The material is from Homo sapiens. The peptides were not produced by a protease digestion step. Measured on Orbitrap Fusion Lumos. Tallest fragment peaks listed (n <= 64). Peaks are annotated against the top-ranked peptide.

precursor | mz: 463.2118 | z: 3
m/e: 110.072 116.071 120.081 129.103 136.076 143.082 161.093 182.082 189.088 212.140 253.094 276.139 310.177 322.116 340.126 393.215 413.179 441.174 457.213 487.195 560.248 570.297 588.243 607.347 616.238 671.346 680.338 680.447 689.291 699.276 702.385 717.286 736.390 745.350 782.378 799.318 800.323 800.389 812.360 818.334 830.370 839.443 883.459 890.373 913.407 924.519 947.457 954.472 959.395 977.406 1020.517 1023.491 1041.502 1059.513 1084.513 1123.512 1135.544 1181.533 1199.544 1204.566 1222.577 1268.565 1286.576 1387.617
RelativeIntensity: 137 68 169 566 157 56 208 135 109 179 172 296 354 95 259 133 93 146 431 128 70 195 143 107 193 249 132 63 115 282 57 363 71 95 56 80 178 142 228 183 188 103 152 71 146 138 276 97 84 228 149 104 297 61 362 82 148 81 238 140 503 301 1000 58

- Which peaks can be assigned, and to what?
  {"110.072": "immonium H", "120.081": "immonium F", "136.076": "immonium Y", "161.093": "a2", "182.082": "y1", "189.088": "b2", "253.094": "int DH", "276.139": "int M(+15.99)K", "310.177": "y2", "322.116": "int SDH-H2O", "340.126": "int SDH", "393.215": "y3-CH4SO", "413.179": "a4", "441.174": "b4", "457.213": "y3", "487.195": "int SDHF", "560.248": "a5", "570.297": "y4", "588.243": "b5", "607.347": "y5-CH4SO", "671.346": "y5", "689.291": "a6", "699.276": "b6-H2O", "717.286": "b6", "736.390": "y6-CH4SO", "782.378": "y6-H2O", "800.323": "b7-H2O", "800.389": "y6", "818.334": "b7", "883.459": "y7-CH4SO", "913.407": "b8-H2O", "947.457": "y7", "1020.517": "y8-CH4SO", "1084.513": "y8", "1135.544": "y9-CH4SO", "1181.533": "y9-H2O", "1199.544": "y9", "1222.577": "y10-CH4SO", "1268.565": "y10-H2O", "1286.576": "y10", "1387.617": "precursor"}

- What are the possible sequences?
  * TSDHFETIM(+15.99)KY [confident, 99%]

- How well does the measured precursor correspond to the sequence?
  Using the theoretical m/z of 463.2115, one obtains an error of +0.7 ppm.

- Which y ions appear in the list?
  y1, y2, y3, y4, y5, y6, y7, y8, y9 and y10.

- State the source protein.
  Bifunctional glutamate/proline--tRNA ligase (EPRS1, P07814), residues 269 to 279.

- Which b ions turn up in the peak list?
  b2, b4, b5, b6 and b7.